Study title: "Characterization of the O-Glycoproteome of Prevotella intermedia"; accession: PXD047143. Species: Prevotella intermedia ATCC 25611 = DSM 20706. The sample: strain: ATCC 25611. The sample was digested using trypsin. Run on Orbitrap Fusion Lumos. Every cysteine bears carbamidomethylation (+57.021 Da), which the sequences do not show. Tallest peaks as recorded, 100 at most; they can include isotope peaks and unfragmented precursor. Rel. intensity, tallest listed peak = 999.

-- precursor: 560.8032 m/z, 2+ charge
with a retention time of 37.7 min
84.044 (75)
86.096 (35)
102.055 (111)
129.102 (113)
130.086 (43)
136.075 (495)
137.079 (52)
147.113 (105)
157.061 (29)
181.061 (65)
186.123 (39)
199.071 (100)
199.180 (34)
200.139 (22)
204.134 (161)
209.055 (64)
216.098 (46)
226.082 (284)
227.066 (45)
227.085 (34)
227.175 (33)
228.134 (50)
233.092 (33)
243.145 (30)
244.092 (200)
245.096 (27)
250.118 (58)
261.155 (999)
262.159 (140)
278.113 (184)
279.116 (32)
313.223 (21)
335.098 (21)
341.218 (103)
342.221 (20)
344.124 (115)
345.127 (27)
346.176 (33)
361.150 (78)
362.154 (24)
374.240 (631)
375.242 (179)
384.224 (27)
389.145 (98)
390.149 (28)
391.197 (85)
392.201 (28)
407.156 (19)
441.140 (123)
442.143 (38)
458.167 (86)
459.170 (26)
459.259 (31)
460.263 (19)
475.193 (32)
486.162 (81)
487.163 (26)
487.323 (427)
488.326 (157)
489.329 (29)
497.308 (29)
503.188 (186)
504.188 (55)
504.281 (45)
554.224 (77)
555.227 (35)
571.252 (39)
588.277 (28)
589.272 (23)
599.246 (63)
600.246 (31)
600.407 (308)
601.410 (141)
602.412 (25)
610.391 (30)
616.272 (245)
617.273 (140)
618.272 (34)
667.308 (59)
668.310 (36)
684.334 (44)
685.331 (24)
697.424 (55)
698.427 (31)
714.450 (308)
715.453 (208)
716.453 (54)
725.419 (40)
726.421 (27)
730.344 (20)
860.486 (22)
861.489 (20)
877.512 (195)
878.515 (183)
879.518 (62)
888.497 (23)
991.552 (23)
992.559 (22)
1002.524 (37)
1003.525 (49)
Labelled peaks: 84.044 imm E-H2O | 86.096 imm L/I | 102.055 imm E | 129.102 y1-H2O | 130.086 y1-NH3 | 147.113 y1 | 199.180 internal-LL-CO | 200.139 internal-LN-CO | 216.098 a2 | 226.082 b2-H2O | 227.066 b2-NH3 | 227.085 b2-H2O M+1 | 227.175 internal-LL | 228.134 internal-LN | 243.145 y2-H2O | 244.092 b2 | 245.096 b2 M+1 | 261.155 y2 | 262.159 y2 M+1 | 341.218 internal-LLN | 342.221 internal-LLN M+1 | 374.240 y3 | 375.242 y3 M+1 | 391.197 internal-FKD | 392.201 internal-FKD M+1 | 487.323 y4 | 488.326 y4 M+1 | 489.329 y4 M+2 | 504.281 internal-FKDL | 616.272 b5-H2O | 617.273 b5-H2O M+1 | 618.272 b5-H2O M+2 | 730.344 b6-NH3 | 860.486 y7-NH3 | 861.489 y7-NH3 M+1 | 877.512 y7 | 878.515 y7 M+1 | 879.518 y7 M+2
Best candidate: NEFKDLLNK (confidence 95%)
Mods: none | Elemental formula: C50H81N13O16 | Precursor error: -0.5 ppm | Backbone bonds with an ion: 5 of 8 | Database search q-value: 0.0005 | Protein's organism: Prevotella intermedia | Observed mass: 1119.592 Da | Stretches of unproven order: N1-E2, F3-D5